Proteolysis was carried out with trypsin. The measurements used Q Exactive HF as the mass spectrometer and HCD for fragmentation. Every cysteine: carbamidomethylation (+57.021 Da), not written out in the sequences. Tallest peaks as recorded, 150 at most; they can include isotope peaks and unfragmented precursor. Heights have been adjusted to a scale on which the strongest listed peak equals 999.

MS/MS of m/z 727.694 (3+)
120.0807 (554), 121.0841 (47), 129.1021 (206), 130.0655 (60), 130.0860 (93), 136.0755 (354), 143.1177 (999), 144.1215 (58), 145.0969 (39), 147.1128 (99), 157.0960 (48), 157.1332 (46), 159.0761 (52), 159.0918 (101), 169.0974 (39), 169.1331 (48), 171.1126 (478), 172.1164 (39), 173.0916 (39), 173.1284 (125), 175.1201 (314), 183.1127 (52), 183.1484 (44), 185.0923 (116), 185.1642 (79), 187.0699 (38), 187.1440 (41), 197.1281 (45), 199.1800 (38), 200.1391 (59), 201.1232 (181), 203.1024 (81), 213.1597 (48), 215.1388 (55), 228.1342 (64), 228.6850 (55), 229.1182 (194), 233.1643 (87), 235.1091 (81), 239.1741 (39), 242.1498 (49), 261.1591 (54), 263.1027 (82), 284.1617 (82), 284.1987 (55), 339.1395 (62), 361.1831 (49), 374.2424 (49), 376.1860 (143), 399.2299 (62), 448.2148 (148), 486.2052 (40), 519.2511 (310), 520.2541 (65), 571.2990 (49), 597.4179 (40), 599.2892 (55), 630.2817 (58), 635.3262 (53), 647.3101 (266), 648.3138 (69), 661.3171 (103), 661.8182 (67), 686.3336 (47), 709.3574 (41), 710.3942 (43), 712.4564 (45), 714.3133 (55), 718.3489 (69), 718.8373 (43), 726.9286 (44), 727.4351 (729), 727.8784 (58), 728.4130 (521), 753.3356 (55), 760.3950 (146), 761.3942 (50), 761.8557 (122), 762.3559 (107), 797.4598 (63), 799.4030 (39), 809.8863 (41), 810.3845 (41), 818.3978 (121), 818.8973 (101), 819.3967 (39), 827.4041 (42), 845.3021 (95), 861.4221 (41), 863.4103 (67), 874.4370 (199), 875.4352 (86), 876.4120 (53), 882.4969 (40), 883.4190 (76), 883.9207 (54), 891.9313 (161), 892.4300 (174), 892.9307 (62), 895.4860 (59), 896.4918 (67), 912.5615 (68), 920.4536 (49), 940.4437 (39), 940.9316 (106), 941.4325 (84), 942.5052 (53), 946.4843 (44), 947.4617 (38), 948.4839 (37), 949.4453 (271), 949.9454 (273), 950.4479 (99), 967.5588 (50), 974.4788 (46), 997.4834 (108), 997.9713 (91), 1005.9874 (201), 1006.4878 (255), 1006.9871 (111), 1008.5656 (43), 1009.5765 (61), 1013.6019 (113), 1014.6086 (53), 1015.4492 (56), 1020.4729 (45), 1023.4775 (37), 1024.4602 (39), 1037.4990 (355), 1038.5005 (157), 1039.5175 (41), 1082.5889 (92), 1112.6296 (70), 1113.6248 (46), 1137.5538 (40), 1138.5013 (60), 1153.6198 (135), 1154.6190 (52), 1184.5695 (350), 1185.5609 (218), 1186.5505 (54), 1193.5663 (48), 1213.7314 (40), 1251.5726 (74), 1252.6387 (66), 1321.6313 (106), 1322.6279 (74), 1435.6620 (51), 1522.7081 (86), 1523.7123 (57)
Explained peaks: y1 175.1201 | y3 361.1831 | y4 448.2148 | y5 519.2511 | y6 647.3101 | y7 760.3950 | y8 874.4370 | y9 1037.4990 | y10 1184.5695 | y11 1321.6313 | y11 2+ 661.3171 | y12 1435.6620 | y13 1522.7081 | y13 2+ 761.8557 | y14 2+ 818.3978 | y15 2+ 891.9313 | y16 2+ 949.4453 | y17 2+ 1005.9874 | b2 171.1126 | b3 284.1987 | y6-NH3 630.2817 | y9-NH3 1020.4729 | y13-NH3 2+ 753.3356 | y14-NH3 2+ 809.8863 | y15-NH3 2+ 883.4190 | y16-H2O 2+ 940.4437 | y16-NH3 2+ 940.9316 | y17-NH3 2+ 997.4834 | a2 143.1177 | int(AS) 159.0761 | int(LS-CO) 173.1284 | int(LS-H2O) 183.1127 | int(VI-CO) 185.1642 | int(AD) 187.0699 | int(NL-CO) 200.1391 | int(LS) 201.1232 | int(VI) 213.1597 | int(NL) 228.1342 | int(ID) 229.1182 | int(FL-CO) 233.1643 | int(DF-CO) 235.1091 | int(LQ) 242.1498 | int(FL) 261.1591 | int(DF) 263.1027 | int(SNH) 339.1395 | int(IDF) 376.1860 | imm(F) 120.0807 | imm(Y) 136.0755 | imm(F) M+1 121.0841 | a2 M+1 144.1215 | b2 M+1 172.1164 | y5 M+1 520.2541 | y6 M+1 648.3138 | y11 2+ M+1 661.8182 | y7 M+1 761.3942 | y13 2+ M+1 762.3559 | y14-NH3 2+ M+1 810.3845 | y14 2+ M+1 818.8973 | y14 2+ M+2 819.3967 | y8 M+1 875.4352 | y15-NH3 2+ M+1 883.9207 | y15 2+ M+1 892.4300 | y15 2+ M+2 892.9307 | y16-NH3 2+ M+1 941.4325 | y16 2+ M+1 949.9454 | y16 2+ M+2 950.4479 | y17 2+ M+1 1006.4878 | y17 2+ M+2 1006.9871 | y9 M+1 1038.5005 | y11 M+1 1322.6279 | y13 M+1 1523.7123
Possible peptides: {"AVIDFLSNHFYNLQASADR": "99%"}
Modified residues: none | Formula: C98H145N27O30 | Calculated monoisotopic mass: 2180.0651 Da | Backbone bonds with an ion: 16 of 18 | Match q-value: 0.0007 | Neutral mass: 2180.060 Da | Order taken from the database: A1-V2, A17-D18